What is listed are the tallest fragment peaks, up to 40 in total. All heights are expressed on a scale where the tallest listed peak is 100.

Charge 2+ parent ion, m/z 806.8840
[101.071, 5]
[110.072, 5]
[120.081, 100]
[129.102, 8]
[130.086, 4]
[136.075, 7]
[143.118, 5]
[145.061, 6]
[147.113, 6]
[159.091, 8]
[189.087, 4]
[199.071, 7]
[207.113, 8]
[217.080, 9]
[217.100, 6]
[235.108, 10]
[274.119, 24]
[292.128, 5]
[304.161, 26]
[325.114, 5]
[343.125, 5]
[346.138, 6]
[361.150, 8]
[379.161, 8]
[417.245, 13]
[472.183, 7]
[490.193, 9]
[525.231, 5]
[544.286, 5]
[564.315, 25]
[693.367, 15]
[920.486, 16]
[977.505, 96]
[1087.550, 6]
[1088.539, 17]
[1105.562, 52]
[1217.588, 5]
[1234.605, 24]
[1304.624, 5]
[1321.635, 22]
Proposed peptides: {"GSFSEQGINEFLRE": "99%"}
PTMs: none
Theoretical neutral mass: 1611.7529 Da
Error: +0.3 ppm
Matched intensity: 83%
Organism: Homo sapiens
Order not fixed by the main ion series: G1-S2, I8-E10, R13-E14
Marked peaks:
ion	m/z
immonium Q	101.07
immonium F	120.08
b2	145.06
internal SE-CO	189.09
internal SE-H2O	199.07
internal SF-CO	207.11
internal SE	217.08
internal SF	235.11
b3-H2O	274.12
b3	292.13
y2	304.16
b4-H2O	361.15
b4	379.16
y3	417.25
b5-H2O	490.19
y4	564.32
y7	920.49
y8	977.51
y9-H2O	1087.55
y9-NH3	1088.54
y9	1105.56
y10-NH3	1217.59
y10	1234.61
y11	1321.64

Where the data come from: Source organism: Homo sapiens. The sample: method: Q Exactive, LC-MS/MS. The fragmentation method was HCD.